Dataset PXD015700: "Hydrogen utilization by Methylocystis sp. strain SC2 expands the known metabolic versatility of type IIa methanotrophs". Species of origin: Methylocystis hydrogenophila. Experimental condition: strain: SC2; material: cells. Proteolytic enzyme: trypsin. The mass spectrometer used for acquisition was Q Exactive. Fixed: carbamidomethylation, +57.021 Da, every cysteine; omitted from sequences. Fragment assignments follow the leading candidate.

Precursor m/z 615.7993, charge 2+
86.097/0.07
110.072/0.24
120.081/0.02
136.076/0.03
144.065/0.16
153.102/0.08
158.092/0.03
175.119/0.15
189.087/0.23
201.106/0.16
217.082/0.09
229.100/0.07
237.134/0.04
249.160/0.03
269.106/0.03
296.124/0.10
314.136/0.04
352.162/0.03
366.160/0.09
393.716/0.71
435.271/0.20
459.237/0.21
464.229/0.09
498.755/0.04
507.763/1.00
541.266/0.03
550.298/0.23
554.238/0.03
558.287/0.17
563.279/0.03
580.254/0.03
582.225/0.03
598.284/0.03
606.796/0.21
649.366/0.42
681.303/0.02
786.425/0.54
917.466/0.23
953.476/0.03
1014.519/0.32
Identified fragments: y1 +R (175.119), y3 +FL (435.271), y4 +D (550.298), y5 +V (649.366), y6 +H (786.425), y6++ (393.716), y7 +M (917.466), y7++ (459.237), y8 +P (1014.519), y8++ (507.763), y9++ +T (558.287), b2 +DT (217.082), b3 +P (314.136), b6 +MHV (681.303), y1-NH3 (158.092), y8-H2O++ (498.755), b3-H2O (296.124), a2 (189.087), p-H2O++ (606.796), internal PM-CO (201.106), internal PM (229.100), internal HV (237.134), internal MH (269.106), internal HVD (352.162), internal PMH (366.160), internal PMHVD (580.254), immonium L/I (86.097), immonium H (110.072), immonium F (120.081)
Plausible peptides: {"DTPMHVDFLR": "firm"}
Formula: C54H83N15O16S
Precursor mass error: -1.8 ppm
Bond coverage: 8 of 9
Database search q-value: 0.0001
Observed mass: 1229.584 Da
Order not shown by the fragments: F8-L9